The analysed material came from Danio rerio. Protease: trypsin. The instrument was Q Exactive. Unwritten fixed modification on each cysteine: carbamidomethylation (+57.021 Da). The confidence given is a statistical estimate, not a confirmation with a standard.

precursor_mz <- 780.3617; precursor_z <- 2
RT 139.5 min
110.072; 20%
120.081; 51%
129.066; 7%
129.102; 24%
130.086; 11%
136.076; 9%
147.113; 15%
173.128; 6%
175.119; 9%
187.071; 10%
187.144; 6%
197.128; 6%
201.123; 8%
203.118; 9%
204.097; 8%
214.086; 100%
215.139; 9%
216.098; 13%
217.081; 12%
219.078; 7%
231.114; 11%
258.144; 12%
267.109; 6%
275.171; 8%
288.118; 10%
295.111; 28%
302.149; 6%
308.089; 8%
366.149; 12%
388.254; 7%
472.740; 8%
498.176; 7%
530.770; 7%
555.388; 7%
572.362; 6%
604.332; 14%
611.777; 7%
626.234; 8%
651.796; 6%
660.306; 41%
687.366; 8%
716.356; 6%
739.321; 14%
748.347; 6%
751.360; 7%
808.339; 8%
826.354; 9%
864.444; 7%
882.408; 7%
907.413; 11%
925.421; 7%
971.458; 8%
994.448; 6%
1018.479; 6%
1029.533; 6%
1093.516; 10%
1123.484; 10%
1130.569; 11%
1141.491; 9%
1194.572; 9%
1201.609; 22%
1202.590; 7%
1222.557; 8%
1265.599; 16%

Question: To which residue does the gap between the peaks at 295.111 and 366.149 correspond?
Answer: The distance between the peaks is 71.038, which fits the residue mass of alanine (A), 71.037.

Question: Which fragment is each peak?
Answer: 147.113 y1, 275.171 y2, 388.254 y3, 604.332 y5, 751.360 y6, 864.444 y7, 1093.516 y9, 1194.572 y10, 1265.599 y11, 295.111 b2, 366.149 b3, 129.102 y1-18, 130.086 y1-17, 258.144 y2-17, 687.366 y6-64, 1130.569 y10-64, 1201.609 y11-64, 231.114 b2-64, 302.149 b3-64, 120.081 imm(F)

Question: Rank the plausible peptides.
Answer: FM[Oxidation]ATNDLM[Oxidation]SELQK, secure, 99%

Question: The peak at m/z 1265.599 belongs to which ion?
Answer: The annotation at m/z 1265.599 is y11, which stands for the last 11 residues (ATNDLMSELQK), charge 1+.